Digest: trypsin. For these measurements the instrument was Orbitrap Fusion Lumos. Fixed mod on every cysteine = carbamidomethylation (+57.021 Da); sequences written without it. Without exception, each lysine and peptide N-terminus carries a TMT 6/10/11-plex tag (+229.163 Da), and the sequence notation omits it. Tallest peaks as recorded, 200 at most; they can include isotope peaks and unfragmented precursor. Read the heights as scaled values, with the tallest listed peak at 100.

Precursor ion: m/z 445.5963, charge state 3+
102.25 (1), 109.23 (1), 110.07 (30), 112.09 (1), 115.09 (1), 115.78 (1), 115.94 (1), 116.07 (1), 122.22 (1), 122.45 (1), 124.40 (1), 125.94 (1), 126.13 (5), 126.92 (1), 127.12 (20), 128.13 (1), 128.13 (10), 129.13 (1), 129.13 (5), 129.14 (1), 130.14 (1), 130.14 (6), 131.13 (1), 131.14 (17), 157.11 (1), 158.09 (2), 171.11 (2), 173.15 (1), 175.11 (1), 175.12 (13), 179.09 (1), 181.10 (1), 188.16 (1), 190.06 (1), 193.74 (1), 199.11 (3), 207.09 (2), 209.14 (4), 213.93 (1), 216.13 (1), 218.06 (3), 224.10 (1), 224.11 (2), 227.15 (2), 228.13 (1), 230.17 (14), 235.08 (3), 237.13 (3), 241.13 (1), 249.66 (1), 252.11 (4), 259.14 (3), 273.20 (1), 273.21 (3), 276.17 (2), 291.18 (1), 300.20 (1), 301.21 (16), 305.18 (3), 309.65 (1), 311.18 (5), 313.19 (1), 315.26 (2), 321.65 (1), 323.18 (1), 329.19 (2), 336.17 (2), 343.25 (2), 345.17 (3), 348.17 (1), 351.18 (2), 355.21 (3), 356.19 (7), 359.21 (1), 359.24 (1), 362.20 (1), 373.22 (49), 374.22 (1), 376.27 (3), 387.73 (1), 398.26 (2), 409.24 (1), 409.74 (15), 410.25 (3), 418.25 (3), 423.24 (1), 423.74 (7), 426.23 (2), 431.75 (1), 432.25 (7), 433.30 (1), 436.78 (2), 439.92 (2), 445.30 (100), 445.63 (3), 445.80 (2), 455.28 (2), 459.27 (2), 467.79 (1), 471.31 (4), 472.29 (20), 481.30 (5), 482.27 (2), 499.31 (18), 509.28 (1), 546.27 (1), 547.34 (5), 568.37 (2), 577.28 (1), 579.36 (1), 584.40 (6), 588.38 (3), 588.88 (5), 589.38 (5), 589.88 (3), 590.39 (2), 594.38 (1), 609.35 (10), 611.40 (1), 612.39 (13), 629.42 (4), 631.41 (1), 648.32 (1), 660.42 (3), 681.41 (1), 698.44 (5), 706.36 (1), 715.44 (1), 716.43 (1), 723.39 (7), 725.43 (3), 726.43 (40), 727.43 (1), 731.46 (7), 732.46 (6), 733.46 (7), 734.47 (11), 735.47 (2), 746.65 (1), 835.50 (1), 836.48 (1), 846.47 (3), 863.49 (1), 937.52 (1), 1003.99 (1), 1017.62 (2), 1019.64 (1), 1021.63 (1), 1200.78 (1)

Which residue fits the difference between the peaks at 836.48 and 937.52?
Peak-to-peak difference 101.04; matches threonine (T), residue mass 101.05.

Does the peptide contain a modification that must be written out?
None.

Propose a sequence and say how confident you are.
APTLNHVPTR, 99%

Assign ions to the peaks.
110.07 = immonium H, 112.09 = immonium R-NH3, 126.13 = reporter, 127.12 = reporter, 128.13 = reporter, 128.13 = reporter, 129.13 = reporter, 129.13 = reporter, 129.14 = reporter, 130.14 = reporter, 130.14 = reporter, 131.13 = reporter, 131.14 = reporter, 157.11 = y1-H2O, 158.09 = y1-NH3, 171.11 = internal PT-CO, 175.12 = y1, 181.10 = internal PT-H2O, 199.11 = internal PT, 209.14 = internal HV-CO, 224.11 = internal NH-CO, 228.13 = y4-NH3 2+, 230.17 = whole tag, 237.13 = internal HV, 252.11 = internal NH, 259.14 = y2-NH3, 273.21 = a1, 276.17 = y2, 301.21 = b1, 305.18 = y5 2+, 351.18 = internal NHV, 355.21 = y3-H2O, 356.19 = y3-NH3, 362.20 = y6 2+, 373.22 = y3, 374.22 = y3 iso1, 398.26 = b2, 409.74 = y7-H2O 2+, 423.24 = b6-H2O 2+, 423.74 = b6-NH3 2+, 426.23 = internal PTLN, 432.25 = b6 2+, 439.92 = parent-NH3 3+, 471.31 = a3, 472.29 = y4, 481.30 = b3-H2O, 499.31 = b3, 509.28 = y9-NH3 2+, 584.40 = a4, 594.38 = b4-H2O, 609.35 = y5, 612.39 = b4, 698.44 = a5, 706.36 = y6-NH3, 723.39 = y6, 726.43 = b5, 835.50 = a6, 836.48 = y7, 846.47 = b6-NH3, 863.49 = b6, 937.52 = y8

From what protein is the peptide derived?
Cadherin domain-containing protein (CDH16, A0ABI7W4K3), residues 664 to 673.

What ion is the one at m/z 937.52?
The identity of the m/z 937.52 peak is y8: the last 8 residues (TLNHVPTR), charge 1+.

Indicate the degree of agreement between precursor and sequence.
The calculated value is m/z 445.5963, and the resulting error is +0.1 ppm.

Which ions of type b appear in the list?
b1, b2, b3, b4, b5 and b6.